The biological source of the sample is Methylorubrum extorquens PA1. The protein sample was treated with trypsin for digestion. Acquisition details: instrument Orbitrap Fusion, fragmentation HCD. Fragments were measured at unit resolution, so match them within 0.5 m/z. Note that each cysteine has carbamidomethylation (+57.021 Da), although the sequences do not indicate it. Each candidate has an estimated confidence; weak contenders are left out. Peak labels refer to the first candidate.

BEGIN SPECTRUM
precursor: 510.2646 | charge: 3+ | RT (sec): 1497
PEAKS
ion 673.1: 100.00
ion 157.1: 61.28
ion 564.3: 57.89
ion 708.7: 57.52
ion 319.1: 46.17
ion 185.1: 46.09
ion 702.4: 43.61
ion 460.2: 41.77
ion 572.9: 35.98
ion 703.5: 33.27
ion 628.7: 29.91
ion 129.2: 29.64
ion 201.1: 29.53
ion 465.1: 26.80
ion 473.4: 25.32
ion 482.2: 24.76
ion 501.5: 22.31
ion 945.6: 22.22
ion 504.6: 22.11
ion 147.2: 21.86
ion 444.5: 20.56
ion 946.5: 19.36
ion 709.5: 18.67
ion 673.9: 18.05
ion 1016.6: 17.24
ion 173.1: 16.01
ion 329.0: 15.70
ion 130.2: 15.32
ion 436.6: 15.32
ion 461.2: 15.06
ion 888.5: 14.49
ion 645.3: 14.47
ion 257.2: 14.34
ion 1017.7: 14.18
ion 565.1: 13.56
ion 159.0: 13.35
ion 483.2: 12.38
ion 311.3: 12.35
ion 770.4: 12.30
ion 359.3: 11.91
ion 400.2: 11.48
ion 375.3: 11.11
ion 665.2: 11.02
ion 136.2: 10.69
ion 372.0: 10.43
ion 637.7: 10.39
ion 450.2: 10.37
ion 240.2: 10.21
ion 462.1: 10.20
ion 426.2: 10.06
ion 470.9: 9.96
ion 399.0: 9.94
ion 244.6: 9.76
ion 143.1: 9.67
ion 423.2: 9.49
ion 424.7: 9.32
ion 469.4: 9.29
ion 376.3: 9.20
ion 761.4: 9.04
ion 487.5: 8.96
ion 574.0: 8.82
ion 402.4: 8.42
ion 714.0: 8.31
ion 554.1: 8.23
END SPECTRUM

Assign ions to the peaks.
y1 +K 147.2 | y4 +PSE 460.2 | y6 +GK 645.3 | y7 +G 702.4 | y8 +W 888.5 | y9 +G 945.6 | y9^2 473.4 | y10 +A 1016.6 | y11^2 +Q 572.9 | y12^2 +E 637.7 | y13^2 +A 673.1 | y14^2 +A 708.7 | b2 +LA 185.1 | a2 157.1 | precursor-H2O^3 504.6 | Imm-W 159.0 | y4 13C 461.2 | y10 13C 1017.7

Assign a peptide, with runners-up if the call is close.
LAAEQAGWGGKPSEK - secure

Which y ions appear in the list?
y1, y4, y6, y7, y8, y9, y10, y11, y12, y13 and y14.

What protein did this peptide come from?
Xanthine dehydrogenase family protein molybdopterin-binding subunit (KEC54_04570, A0AAX3WJ36), residues 571 to 585; it is shared, with other genes numbering 2.

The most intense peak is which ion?
m/z 673.1 represents y13^2, namely the last 13 residues (AEQAGWGGKPSEK), charge 2+.

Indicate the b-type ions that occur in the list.
b2.